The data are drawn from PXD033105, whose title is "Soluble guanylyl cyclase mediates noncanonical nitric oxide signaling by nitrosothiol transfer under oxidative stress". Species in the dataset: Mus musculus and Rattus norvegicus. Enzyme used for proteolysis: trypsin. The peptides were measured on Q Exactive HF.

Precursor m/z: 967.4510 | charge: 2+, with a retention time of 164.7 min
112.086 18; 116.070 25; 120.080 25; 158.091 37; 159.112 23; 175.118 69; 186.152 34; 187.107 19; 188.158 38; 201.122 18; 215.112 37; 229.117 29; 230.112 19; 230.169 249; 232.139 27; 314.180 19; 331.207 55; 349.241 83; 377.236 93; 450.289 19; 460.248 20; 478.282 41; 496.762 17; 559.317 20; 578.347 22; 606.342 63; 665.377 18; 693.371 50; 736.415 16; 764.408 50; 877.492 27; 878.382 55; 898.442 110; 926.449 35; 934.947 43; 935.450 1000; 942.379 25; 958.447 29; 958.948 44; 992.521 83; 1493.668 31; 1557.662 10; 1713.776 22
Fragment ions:
- 175.118: y1
- 232.139: y2
- 331.207: y3
- 460.248: y4
- 559.317: y5
- 942.379: y8
- 1557.662: y14
- 377.236: b1
- 478.282: b2
- 606.342: b3
- 693.371: b4
- 764.408: b5
- 877.492: b6
- 992.521: b7
- 158.091: y1-NH3
- 215.112: y2-NH3
- 314.180: y3-NH3
- 878.382: y8-CH4SO
- 1493.668: y14-CH4SO
- 349.241: a1
- 450.289: a2
- 578.347: a3
- 665.377: a4
- 736.415: a5
- 935.450: precursor-CH4SO 2+
- 958.447: precursor-H2O 2+
- 112.086: imm. R-NH3
- 120.080: imm. F
- 230.169: tag ion
- 958.948: precursor-H2O 2+ 13C
Match: (tmt)-FTQSALDC(mmts)M(ox)SVEVGR
Chance of being right: 0.99
Runners-up: none found
Modifications: a TMT 6/10/11-plex tag on the N-terminus, methylthio (MMTS) blocking on C8 and oxidation on M9
Molecular formula: C77[13C]4H133N20[15N]O27S3
Error: -3.7 ppm
Bond coverage: 12 of 14
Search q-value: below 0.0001
Observed mass: 1932.887 Da
Residues whose order the peaks leave open: C8-S10